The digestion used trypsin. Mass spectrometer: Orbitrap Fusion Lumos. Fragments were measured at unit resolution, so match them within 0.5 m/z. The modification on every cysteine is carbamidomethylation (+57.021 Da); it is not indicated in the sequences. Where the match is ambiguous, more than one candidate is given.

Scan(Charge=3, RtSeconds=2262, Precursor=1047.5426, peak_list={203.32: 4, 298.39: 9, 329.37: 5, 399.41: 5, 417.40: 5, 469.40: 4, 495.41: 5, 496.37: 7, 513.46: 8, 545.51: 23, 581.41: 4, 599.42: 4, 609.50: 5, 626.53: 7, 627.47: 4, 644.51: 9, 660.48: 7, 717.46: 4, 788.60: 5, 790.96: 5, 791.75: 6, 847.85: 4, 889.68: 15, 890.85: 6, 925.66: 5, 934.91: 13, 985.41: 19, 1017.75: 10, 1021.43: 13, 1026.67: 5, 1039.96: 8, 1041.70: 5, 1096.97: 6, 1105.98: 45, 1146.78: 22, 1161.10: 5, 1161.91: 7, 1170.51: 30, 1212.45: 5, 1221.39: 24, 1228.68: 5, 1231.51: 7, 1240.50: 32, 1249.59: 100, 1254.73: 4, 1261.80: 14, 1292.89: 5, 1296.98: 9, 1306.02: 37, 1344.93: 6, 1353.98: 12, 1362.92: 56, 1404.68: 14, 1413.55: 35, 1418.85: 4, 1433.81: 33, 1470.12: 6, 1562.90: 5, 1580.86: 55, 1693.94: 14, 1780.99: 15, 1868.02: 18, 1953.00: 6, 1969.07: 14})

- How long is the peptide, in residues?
  29 residues.

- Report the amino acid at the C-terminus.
  R, that is, arginine.

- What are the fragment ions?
  y4 545.51 | y5 660.48 | y6 788.60 | y7 889.68 | y8 1017.75 | y9 1146.78 | y10 1261.80 | y12 1433.81 | y12²⁺ 717.46 | y13 1580.86 | y13²⁺ 790.96 | y14 1693.94 | y14²⁺ 847.85 | y15 1780.99 | y16 1868.02 | y16²⁺ 934.91 | y17 1969.07 | y17²⁺ 985.41 | y20²⁺ 1105.98 | y21²⁺ 1170.51 | y23²⁺ 1249.59 | y24²⁺ 1306.02 | y26²⁺ 1413.55 | y27²⁺ 1470.12 | b2 203.32 | b4 417.40 | b6 644.51 | y11-H2O 1344.93 | y13-H2O 1562.90 | y16-H2O²⁺ 925.66 | y24-H2O²⁺ 1296.98 | y25-H2O²⁺ 1353.98 | b3-H2O 298.39 | b4-H2O 399.41 | b5-H2O 513.46 | b6-H2O 626.53 | b10-H2O 1026.67 | y11 or y25²⁺ 1362.92 | y26-H2O²⁺ or y26-NH3²⁺ 1404.68 | parent-H2O³⁺ 1041.70 | y7 isotope 890.85

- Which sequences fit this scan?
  {"TTITNLGTELGATSSIFATDEKTKDWLAR": "99%"}